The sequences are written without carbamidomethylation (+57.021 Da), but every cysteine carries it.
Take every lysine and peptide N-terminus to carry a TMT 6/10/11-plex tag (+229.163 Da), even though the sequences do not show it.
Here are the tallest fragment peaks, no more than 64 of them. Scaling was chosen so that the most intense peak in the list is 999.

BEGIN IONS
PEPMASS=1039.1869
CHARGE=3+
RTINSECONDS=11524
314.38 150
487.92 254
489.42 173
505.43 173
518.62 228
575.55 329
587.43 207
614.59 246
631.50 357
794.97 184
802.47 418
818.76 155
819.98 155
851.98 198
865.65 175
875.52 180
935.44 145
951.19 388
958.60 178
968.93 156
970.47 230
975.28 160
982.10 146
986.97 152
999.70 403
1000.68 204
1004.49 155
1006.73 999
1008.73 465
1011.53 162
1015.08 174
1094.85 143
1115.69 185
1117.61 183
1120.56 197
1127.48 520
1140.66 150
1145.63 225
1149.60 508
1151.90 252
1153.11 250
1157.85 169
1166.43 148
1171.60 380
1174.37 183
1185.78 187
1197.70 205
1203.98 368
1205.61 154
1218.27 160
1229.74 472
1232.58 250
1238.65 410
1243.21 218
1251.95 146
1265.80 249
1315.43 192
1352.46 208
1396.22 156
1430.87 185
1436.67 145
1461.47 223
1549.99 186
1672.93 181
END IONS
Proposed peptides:
1) IEDSQPHIPLIDDT[+79.9663]DLEEDAALK | 99%
Modified residues: phosphorylation on T14
Molecular formula: C127[13C]8H218N29[15N]2O50P
Monoisotopic mass: 3114.5416 Da
Share of listed intensity explained: 38%
Cleavages seen: 12 of 22
Protein match: Plasma membrane calcium-transporting ATPase 2 (Atp2b2, Q9R0K7)
Location: 1130-1152
Protein's organism: Mus musculus
Observed mass: 3114.539 Da
Order taken from the database: I1-D3, S4-Q5, P6-I8, L10-D13, L22-K23
Marked peaks: prec-H3PO4+++ (1006.73), b8 (1149.60), b20-H3PO4++ (1229.74), b5 (802.47), b15++ (999.70), b15-H3PO4++ (951.19), y4 (631.50), b8++ (575.55), y9 (1232.58), b19++ (1243.21), b3 (587.43), b13++ (851.98), b18++ (1185.78), y8 (1117.61), y6 (875.52), y2 (489.42), y18++ (1157.85), y7 (1004.49), y14++ (935.44)

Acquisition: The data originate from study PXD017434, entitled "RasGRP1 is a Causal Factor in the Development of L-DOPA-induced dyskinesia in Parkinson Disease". The sample was prepared from Mus musculus. Conditions of this sample: material: striatum; treatment: L-DOPA; extract: phosphopeptide enrichment (Fe-NTA). Peptides were produced with trypsin as the protease. These are CID spectra acquired on Orbitrap Fusion. Fragment masses are of low resolution, good to about 0.5 m/z.